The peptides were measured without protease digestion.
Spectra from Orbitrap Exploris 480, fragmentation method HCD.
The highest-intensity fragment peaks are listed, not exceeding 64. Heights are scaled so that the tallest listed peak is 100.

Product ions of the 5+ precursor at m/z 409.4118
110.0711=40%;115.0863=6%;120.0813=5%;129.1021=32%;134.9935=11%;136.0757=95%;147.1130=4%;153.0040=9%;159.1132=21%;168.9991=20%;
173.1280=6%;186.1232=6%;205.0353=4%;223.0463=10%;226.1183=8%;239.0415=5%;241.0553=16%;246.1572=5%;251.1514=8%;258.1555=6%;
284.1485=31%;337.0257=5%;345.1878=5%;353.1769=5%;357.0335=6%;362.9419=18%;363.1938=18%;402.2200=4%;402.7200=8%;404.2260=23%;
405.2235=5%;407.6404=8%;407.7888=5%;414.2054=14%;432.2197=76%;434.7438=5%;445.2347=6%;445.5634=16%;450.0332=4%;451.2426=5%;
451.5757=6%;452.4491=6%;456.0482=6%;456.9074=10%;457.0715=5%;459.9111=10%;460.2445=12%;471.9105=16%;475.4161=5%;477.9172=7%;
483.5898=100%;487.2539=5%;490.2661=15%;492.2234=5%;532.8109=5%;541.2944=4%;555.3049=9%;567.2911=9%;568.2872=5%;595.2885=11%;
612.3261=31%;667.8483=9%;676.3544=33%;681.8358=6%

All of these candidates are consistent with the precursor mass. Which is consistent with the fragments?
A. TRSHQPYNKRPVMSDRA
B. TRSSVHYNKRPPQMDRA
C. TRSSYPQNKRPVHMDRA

The peptide is TRSSYPQNKRPVHMDRA (C). Matched b and y ions: 3 for A, 5 for B and 11 for C.

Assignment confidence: secure
Interpreted peaks:
- 110.0711: imm(H)
- 136.0757: imm(Y)
- 226.1183: int PQ
- 246.1572: y2+
- 258.1555: b2+
- 345.1878: b3+
- 404.2260: a4+
- 414.2054: b4-H2O+
- 432.2197: b4+
- 451.2426: y11+++
- 451.5757: y11+++ M+1
- 483.5898: y12+++
- 492.2234: y4+
- 555.3049: y9++
- 567.2911: a5+
- 595.2885: b5+
- 612.3261: y10++
- 667.8483: y11-NH3++
- 676.3544: y11++